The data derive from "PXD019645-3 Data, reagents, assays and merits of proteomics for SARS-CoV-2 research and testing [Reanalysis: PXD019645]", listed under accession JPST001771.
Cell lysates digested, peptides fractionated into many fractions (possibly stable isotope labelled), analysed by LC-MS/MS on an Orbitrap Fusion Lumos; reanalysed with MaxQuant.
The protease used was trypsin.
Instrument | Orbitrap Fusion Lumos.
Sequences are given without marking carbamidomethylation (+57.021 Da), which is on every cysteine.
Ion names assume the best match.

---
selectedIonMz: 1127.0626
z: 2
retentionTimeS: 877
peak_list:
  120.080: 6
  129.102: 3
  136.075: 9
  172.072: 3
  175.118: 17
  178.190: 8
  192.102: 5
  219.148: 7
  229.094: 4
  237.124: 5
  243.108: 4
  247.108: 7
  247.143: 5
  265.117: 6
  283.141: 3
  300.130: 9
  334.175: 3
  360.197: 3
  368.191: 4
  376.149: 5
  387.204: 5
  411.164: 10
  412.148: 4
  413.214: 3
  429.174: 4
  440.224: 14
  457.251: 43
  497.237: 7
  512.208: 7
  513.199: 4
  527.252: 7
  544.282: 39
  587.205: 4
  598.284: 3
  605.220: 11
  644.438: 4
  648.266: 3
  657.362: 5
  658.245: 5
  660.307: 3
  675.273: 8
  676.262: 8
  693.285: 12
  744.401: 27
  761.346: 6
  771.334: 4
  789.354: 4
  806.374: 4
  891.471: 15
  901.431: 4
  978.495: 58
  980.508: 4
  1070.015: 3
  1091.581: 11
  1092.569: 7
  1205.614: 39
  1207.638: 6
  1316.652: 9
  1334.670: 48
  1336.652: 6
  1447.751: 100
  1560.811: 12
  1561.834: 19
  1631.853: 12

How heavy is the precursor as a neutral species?
Subtract 1.00728 from the m/z and multiply the result by 2: 2252.111 Da.

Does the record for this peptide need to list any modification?
No.

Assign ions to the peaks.
175.118 (y1 +R), 360.197 (y3 +GQ), 457.251 (y4 +P), 544.282 (y5 +S), 657.362 (y6 +I), 744.401 (y7 +S), 891.471 (y8 +F), 978.495 (y9 +S), 1091.581 (y10 +I), 1205.614 (y11 +N), 1334.670 (y12 +E), 1447.751 (y13 +L), 1560.811 (y14 +I), 1631.853 (y15 +A), 265.117 (b2 +YT), 693.285 (b7), 806.374 (b8 +I), 440.224 (y4-NH3), 527.252 (y5-NH3), 1316.652 (y12-H2O), 247.108 (b2-H2O), 376.149 (b3-H2O), 605.220 (b6-NH3), 675.273 (b7-H2O), 676.262 (b7-NH3), 789.354 (b8-NH3), 901.431 (b9-H2O), 237.124 (a2), 172.072 (internal GN), 229.094 (internal GGN), 243.108 (internal GNA), 283.141 (internal PGQ), 300.130 (internal GGNA), 120.080 (immonium F), 136.075 (immonium Y)

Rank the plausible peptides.
YTEGGNAILENISFSISPGQR (0.99)

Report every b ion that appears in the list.
b2, b7 and b8.

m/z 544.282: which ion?
m/z 544.282 corresponds to y5, i.e. the last 5 residues (SPGQR), charge 1+.

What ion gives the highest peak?
You are looking at y13 at m/z 1447.751, which corresponds to the last 13 residues (LENISFSISPGQR), charge 1+.